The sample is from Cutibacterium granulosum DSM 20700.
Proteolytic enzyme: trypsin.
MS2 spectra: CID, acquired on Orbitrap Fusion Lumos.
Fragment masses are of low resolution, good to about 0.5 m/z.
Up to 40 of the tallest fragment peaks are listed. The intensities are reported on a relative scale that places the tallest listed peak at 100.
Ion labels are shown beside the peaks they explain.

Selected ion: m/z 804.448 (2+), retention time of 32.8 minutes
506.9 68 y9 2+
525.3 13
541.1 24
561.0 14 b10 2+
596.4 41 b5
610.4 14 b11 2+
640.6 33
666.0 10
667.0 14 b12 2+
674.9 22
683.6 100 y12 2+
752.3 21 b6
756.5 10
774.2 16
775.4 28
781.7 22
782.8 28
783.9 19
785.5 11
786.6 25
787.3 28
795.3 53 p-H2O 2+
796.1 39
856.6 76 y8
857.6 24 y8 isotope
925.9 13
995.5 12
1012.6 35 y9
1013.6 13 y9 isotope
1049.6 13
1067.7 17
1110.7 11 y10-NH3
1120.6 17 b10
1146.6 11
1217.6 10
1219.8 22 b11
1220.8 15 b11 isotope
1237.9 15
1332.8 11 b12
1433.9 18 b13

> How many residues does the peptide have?
The peptide is 14 residues long.

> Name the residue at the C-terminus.
Arginine, written R.

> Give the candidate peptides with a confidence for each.
LEHTDRPSALVLTR
Match confidence: 0.99
Alternative assignments: nothing close

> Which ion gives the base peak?
That peak, m/z 683.6, is y12 2+: the last 12 residues (HTDRPSALVLTR), charge 2+.

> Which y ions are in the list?
y8, y9 and y12.